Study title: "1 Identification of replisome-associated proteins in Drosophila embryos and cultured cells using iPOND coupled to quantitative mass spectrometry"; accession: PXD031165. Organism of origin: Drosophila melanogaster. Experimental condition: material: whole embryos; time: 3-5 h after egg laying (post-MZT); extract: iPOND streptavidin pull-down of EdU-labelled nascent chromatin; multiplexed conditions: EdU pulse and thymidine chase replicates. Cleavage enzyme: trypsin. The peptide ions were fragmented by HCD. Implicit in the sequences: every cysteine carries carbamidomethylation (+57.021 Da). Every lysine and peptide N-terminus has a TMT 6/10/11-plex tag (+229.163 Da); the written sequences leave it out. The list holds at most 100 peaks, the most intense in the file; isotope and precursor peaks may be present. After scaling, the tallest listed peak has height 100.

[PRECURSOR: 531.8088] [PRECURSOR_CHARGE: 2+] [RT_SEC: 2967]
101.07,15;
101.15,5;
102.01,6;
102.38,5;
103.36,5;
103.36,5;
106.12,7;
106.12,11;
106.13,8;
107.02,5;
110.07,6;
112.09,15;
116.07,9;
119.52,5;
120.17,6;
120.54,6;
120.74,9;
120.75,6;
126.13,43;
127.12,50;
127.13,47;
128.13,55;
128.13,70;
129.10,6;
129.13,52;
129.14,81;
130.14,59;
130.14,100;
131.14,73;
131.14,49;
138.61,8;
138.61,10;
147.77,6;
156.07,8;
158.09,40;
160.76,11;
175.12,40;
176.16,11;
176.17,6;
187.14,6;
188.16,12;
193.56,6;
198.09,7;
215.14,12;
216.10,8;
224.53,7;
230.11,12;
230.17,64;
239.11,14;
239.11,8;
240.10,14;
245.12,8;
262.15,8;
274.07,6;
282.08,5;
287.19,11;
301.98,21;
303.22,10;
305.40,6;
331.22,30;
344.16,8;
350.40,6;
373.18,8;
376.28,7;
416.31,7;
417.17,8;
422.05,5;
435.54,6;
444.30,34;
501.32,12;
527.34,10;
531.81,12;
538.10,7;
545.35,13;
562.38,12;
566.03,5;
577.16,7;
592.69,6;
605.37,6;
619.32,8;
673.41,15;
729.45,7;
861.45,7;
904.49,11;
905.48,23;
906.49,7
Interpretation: TITQQSR, 95%
Molecular formula: C41[13C]4H80N13[15N]O15
Monoisotopic mass: 1061.6032 Da
Mass error: -0.2 ppm
Share of listed intensity explained: 69%
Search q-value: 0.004
From protein: IGF-II mRNA-binding protein, isoform L (Imp, M9NF14)
Organism: Drosophila melanogaster
Neutral mass: 1061.603 Da
Residues the ladder does not order: none
Peak assignments: 101.07 Q immonium, 112.09 R-NH3 immonium, 126.13 tag reporter, 127.12 tag reporter, 127.13 tag reporter, 128.13 tag reporter, 128.13 tag reporter, 129.13 tag reporter, 129.14 tag reporter, 130.14 tag reporter, 130.14 tag reporter, 131.14 tag reporter, 131.14 tag reporter, 158.09 y1-NH3, 175.12 y1, 230.17 tag ion, 245.12 y2-NH3, 262.15 y2, 303.22 a1, 331.22 b1, 344.16 internal-QQS, 373.18 y3-NH3, 416.31 a2, 444.30 b2, 527.34 b3-H2O, 531.81 prec^2, 545.35 b3, 619.32 y5, 673.41 b4